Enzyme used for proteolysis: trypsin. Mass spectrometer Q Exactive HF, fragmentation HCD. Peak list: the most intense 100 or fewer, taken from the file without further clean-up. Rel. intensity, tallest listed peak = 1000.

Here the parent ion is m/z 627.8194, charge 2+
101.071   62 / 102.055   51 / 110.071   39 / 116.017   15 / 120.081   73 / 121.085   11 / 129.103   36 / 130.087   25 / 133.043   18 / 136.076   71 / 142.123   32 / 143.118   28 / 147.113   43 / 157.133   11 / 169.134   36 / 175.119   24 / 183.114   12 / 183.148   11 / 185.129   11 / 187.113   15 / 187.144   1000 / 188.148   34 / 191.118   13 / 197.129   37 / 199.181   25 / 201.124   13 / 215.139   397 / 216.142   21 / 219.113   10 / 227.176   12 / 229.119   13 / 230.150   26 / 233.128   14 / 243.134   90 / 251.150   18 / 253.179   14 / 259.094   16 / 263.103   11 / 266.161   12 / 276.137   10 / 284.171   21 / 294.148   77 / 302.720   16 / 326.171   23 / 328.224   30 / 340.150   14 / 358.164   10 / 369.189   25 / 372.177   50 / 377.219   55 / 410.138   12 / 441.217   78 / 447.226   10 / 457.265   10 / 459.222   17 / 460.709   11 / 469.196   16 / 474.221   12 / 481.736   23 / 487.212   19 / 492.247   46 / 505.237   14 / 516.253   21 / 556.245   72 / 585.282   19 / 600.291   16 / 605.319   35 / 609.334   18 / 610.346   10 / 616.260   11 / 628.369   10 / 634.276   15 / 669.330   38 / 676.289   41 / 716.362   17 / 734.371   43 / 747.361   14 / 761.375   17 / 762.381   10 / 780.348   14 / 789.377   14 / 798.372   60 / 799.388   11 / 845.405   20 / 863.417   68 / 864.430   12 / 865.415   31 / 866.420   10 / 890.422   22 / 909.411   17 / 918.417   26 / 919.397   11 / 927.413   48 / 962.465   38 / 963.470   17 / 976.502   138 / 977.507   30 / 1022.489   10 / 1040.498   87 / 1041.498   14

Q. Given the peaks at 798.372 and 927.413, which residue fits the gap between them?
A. That is a gap of 129.041, so it matches glutamate (E) (residue mass 129.043).

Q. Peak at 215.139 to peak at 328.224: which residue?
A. The distance between the peaks is 113.085, which fits the residue mass of leucine or isoleucine (L/I), 113.084.

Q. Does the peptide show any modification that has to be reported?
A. Yes - oxidation on M9.

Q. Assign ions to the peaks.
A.
- y(1) +K, 147.113
- y(2) +M(+15.99), 294.148
- y(3) +F, 441.217
- y(4) +D, 556.245
- y(5) +I, 669.330
- y(6) +E, 798.372
- y(7) +E, 927.413
- y(8) +L, 1040.498
- b(2) +TI, 215.139
- b(3) +L, 328.224
- b(4) +E, 457.265
- y(1)-H2O, 129.103
- y(1)-NH3, 130.087
- y(2)-CH4SO, 230.150
- y(2)-H2O, 276.137
- y(3)-CH4SO, 377.219
- y(4)-CH4SO, 492.247
- y(6)-CH4SO, 734.371
- y(7)-CH4SO, 863.417
- y(7)-H2O, 909.411
- y(8)-CH4SO, 976.502
- y(8)-H2O, 1022.489
- b(2)-H2O, 197.129
- a(2), 187.144
- internal IL-CO, 199.181
- internal ID-CO, 201.124
- internal IL, 227.176
- internal ID, 229.119
- internal LE, 243.134
- internal EE, 259.094
- internal DF, 263.103
- internal EID-H2O, 340.150
- internal EID, 358.164
- internal LEE, 372.177
- internal DFM(+15.99), 410.138
- imm(E), 102.055
- imm(F), 120.081
- imm(F) isotope, 121.085
- a(2) isotope, 188.148
- b(2) isotope, 216.142
- y(8)-CH4SO isotope, 977.507
- y(8) isotope, 1041.498

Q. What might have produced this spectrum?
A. TILEEIDFM(+15.99)K
Probability correct: 99%